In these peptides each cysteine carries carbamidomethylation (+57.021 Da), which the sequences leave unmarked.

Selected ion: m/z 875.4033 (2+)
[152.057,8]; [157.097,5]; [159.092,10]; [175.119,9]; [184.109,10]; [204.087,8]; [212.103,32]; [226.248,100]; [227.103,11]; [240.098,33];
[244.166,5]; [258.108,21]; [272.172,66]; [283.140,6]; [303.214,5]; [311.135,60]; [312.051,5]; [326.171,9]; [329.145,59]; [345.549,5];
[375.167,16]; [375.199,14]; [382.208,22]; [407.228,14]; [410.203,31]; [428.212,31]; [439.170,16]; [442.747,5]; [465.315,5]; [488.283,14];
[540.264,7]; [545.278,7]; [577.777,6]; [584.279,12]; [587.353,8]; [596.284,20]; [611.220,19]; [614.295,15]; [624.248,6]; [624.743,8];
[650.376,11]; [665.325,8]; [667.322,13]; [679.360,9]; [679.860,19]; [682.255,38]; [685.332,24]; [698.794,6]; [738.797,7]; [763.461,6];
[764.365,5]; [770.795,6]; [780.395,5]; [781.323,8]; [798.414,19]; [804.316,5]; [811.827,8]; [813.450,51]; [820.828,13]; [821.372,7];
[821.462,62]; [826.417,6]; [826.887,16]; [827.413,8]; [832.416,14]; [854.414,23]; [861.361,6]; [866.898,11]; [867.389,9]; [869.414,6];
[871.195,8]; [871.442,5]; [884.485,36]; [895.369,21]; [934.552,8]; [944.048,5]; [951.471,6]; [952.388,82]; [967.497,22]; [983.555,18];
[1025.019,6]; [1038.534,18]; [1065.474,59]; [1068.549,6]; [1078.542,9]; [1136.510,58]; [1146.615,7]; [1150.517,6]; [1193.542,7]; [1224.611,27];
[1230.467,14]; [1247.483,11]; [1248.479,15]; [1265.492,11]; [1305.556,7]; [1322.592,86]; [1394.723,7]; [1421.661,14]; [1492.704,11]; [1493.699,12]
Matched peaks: W immonium at 159.092; y1 at 175.119; b2-H2O at 240.098; b2 at 258.108; y2 at 272.172; b3-H2O at 311.135; b3 at 329.145; b4-H2O at 410.203; b4 at 428.212; y3 at 439.170; y6-H3PO4 at 584.279; b5-H2O at 596.284; y5 at 611.220; b5 at 614.295; b6-H2O at 667.322; y6 at 682.255; b6 at 685.332; y7 at 781.323; b7 at 798.414; prec-H3PO4 2+ at 826.417; y9-H3PO4 at 854.414; y8 at 895.369; b9-H2O at 951.471; y9 at 952.388; y10-H3PO4 at 967.497; y11-H3PO4 at 1038.534; y10 at 1065.474; b10 at 1068.549; y11 at 1136.510; y12-H3PO4 at 1224.611; y12-NH3 at 1305.556; y12 at 1322.592; y14-H3PO4 at 1394.723; y13 at 1421.661; y14 at 1492.704; y14 isotope at 1493.699
Candidate peptides:
1. EQAVWALGNVAGDS[Phospho]PR - 99%
Modified residues: phosphorylation on S14; Molecular formula: C72H113N22O27P; Calculated monoisotopic mass: 1748.7883 Da; Backbone bonds with an ion: 13 of 15; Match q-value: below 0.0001; Precursor neutral mass: 1748.792 Da

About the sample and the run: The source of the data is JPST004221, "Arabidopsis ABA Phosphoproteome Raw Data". Material from Arabidopsis thaliana was analysed. Sample details: strain: Col-0; genotype: wild type; material: root; treatment: abscisic acid (ABA); dose: 50 µM; time: 0 min; extract: phosphopeptide enrichment (HAMMOC). Protein digestion was performed with trypsin. Fragmentation was carried out by HCD, with Q Exactive as the instrument.